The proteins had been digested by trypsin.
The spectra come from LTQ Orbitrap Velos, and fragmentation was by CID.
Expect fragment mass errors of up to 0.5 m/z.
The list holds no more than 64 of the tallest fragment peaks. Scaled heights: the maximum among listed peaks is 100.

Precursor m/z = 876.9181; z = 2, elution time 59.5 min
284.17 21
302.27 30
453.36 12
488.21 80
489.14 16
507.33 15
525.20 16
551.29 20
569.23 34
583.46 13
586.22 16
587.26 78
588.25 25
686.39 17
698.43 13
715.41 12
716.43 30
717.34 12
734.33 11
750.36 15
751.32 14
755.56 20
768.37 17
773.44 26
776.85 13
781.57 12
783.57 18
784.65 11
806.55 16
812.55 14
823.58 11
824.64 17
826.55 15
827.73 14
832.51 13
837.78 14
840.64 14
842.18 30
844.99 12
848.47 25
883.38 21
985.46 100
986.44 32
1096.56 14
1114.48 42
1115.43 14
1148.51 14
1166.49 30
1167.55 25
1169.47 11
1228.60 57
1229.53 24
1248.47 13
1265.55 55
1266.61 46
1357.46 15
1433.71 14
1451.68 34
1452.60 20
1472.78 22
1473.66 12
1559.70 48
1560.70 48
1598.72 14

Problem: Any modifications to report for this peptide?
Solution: Yes, this peptide has a heavy SILAC label on K2 and a heavy SILAC label on K16.

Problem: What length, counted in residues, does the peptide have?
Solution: It contains 16 residues.

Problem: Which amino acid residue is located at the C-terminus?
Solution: Lysine [K].

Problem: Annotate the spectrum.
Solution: y_2+ at 302.27 | y_4+ at 488.21 | y_5+ at 587.26 | y_6+ at 686.39 | y_7+ at 773.44 | y_9+ at 985.46 | y_10+ at 1114.48 | y_11+ at 1228.60 | y_13+ at 1472.78 | y_14+ at 1559.70 | y_15++ at 848.47 | b_5+ at 525.20 | b_7+ at 768.37 | b_8+ at 883.38 | b_11+ at 1166.49 | b_12+ at 1265.55 | b_14+ at 1451.68 | b_15+ at 1598.72 | y_2-H2O+ at 284.17 | y_10-H2O+ at 1096.56 | b_5-H2O+ at 507.33 | b_7-H2O+ at 750.36 | b_11-H2O+ at 1148.51 | b_12-NH3+ at 1248.47 | b_14-H2O+ at 1433.71 | y_4+ isotope at 489.14 | y_5+ isotope at 588.25 | y_9+ isotope at 986.44 | y_10+ isotope at 1115.43 | b_11+ isotope at 1167.55 | y_11+ isotope at 1229.53 | b_12+ isotope at 1266.61 | b_14+ isotope at 1452.60 | y_13+ isotope at 1473.66 | y_14+ isotope at 1560.70

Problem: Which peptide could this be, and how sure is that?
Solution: GK[+8.0142]SDENEDPSVVGEFK[+8.0142], probability 0.99

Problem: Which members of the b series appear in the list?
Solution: b5, b7, b8, b11, b12, b14 and b15.

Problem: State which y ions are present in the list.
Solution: y2, y4, y5, y6, y7, y9, y10, y11, y13, y14 and y15.